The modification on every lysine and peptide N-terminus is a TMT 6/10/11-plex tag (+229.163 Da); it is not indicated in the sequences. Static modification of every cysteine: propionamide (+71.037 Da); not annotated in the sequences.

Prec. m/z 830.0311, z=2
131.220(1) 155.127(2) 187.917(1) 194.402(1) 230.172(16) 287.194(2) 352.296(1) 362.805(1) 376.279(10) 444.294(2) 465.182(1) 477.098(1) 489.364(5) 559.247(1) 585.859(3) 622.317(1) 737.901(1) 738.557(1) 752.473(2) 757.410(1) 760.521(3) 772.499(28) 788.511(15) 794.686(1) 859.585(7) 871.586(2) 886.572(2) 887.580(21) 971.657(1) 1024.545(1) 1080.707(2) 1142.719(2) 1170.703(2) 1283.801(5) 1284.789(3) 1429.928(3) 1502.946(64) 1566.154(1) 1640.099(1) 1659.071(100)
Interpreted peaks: 376.28 [y1]; 489.36 [y2]; 772.50 [y4]; 287.19 [b1]; 788.51 [b4]; 887.58 [b5]; 444.29 [b5(2+)]; 585.86 [b7(2+)]; 1283.80 [b8]; 859.59 [a5]; 1659.07 [parent]; 230.17 [cleaved tag]
Likeliest peptide: GSGKVPWLK (prob. 0.98)
PTMs: only the fixed ones
Elemental formula: C70[13C]12H134N15[15N]3O17
Precursor mass error: -0.7 ppm
Explained intensity: 67%
Cleavages seen: 5 of 8
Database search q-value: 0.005
From protein: Isoform 4 of Myelin basic protein (Mbp, P04370-4)
Species: Mus musculus
Stretches of unproven order: S2-K4, P6-W7

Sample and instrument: Sample species: Mus musculus. Conditions of this sample: material: brain myelin; mixed conditions: wild type and FA2H knockout at 6, 13 and 17 months. The digesting enzyme was trypsin. What were the spectra measured on? LTQ Orbitrap Velos. Multiply charged fragments may be listed at their singly charged m/z, since the data were charge-deconvoluted.